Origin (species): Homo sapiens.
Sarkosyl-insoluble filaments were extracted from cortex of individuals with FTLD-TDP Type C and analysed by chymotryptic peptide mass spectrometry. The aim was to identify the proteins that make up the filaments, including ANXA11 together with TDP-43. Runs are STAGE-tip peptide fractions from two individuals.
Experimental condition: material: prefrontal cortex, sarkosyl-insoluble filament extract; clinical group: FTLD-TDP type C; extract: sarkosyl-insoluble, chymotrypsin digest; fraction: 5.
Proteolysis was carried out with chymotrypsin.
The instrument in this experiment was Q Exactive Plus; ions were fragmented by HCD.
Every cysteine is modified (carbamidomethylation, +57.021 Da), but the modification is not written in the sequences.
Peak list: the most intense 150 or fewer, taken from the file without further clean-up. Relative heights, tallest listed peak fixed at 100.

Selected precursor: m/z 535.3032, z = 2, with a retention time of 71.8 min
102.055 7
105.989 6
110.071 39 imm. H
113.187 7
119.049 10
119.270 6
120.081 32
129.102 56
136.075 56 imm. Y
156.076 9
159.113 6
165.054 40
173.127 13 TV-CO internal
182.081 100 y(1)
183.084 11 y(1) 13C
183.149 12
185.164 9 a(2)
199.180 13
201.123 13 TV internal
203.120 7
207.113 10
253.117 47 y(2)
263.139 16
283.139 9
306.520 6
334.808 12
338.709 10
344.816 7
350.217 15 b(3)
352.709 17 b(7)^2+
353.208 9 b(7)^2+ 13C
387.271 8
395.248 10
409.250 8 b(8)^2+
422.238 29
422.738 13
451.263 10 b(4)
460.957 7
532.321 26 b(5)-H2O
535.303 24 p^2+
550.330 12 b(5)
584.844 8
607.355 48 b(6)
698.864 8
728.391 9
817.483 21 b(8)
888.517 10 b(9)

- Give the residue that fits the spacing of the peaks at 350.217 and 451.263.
  The match is threonine (T): gap 101.046, residue mass 101.048.

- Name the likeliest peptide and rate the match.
  1) VIHTVGPIAY [0.99]

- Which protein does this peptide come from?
  ADP-ribose glycohydrolase MACROD1 (MACROD1, Q9BQ69), residues 223 to 232.

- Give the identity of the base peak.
  That peak, m/z 182.081, is y(1): the last residue (Y), charge 1+.

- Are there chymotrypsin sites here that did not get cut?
  It has none.

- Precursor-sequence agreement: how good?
  -4.6 ppm, based on a calculated m/z of 535.3057.